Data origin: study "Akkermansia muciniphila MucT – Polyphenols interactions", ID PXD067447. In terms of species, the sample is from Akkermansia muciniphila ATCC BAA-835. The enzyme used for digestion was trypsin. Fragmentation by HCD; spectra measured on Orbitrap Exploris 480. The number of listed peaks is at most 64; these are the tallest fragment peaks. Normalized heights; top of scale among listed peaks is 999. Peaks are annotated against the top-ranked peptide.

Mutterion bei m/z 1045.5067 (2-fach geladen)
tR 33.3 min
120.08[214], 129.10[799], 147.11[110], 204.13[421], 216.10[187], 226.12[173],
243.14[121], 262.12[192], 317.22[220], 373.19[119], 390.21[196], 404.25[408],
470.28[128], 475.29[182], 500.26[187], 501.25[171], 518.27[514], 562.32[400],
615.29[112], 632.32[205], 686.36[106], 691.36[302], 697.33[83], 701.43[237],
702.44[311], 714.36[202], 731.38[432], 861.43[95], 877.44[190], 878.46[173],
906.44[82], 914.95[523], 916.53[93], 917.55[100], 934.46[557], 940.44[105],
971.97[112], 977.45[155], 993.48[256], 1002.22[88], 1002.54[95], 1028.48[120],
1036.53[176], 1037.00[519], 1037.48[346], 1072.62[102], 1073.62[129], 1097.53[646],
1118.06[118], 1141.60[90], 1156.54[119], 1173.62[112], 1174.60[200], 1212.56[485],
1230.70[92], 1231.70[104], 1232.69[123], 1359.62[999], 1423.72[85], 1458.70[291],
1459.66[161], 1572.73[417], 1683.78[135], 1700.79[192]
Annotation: 147.11 -> y1, 204.13 -> y2, 317.22 -> y3, 404.25 -> y4, 475.29 -> y5, 562.32 -> y6, 691.36 -> y7, 877.44 -> y8, 934.46 -> y9, 1097.53 -> y10, 1212.56 -> y11, 1359.62 -> y12, 1458.70 -> y13, 1572.73 -> y14, 1700.79 -> y15, 914.95 -> y16^2+, 971.97 -> y17^2+, 262.12 -> b2, 390.21 -> b3, 518.27 -> b4, 632.32 -> b5, 731.38 -> b6, 878.46 -> b7, 993.48 -> b8, 1156.54 -> b9, 129.10 -> y1-H2O, 1683.78 -> y15-NH3, 906.44 -> y16-NH3^2+, 373.19 -> b3-NH3, 500.26 -> b4-H2O, 501.25 -> b4-NH3, 615.29 -> b5-NH3, 714.36 -> b6-NH3, 861.43 -> b7-NH3, 1037.00 -> precursor-NH3^2+, 243.14 -> internal-NK, 470.28 -> internal-KQNV, 120.08 -> F immonium
Peptide candidates:
1. FNKQNVFDYGWESASLGK [0.99]
Modifications: none | Formula: C96H136N24O29 | Theoretical neutral mass: 2088.9905 Da | Mass error: +4.0 ppm | Share of listed intensity explained: 76% | Backbone bonds with an ion: 17 of 17 | Organism: Akkermansia muciniphila | Order taken from the database: none